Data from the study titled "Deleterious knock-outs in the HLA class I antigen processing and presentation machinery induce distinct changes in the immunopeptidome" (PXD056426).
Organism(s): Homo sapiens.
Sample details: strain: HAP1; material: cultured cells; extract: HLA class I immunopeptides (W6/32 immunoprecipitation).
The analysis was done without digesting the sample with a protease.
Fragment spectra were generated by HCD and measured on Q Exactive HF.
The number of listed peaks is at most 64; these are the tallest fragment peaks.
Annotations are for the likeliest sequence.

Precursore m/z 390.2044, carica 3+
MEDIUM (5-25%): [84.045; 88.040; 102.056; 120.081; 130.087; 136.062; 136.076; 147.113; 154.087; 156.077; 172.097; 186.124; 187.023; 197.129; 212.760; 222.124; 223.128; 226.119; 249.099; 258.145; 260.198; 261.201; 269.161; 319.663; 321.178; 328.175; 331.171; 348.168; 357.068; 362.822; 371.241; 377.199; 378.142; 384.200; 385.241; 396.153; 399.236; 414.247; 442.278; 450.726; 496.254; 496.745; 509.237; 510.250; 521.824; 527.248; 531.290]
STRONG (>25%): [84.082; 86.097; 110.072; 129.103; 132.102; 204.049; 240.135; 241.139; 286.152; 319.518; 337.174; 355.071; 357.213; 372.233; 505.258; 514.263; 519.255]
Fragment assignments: 132.102 = y1 +I; 527.248 = y4 +EHE; 328.175 = y5++ +K; 514.263 = b4; 519.255 = b8++; 509.237 = y4-H2O; 319.663 = y5-NH3++; 496.254 = b4-H2O; 377.199 = b6-H2O++; 510.250 = b8-H2O++; 102.056 = a1; 384.200 = p-H2O+++; 378.142 = EHE-H2O internal; 396.153 = EHE internal; 414.247 = RKE internal; 84.045 = imm E-H2O; 84.082 = imm K-NH3; 86.097 = imm L/I; 110.072 = imm H
Potential peptides:
* EEVRKEHEI | 50%
* KGQEKAEELH | 15%
Different peptides fit this precursor.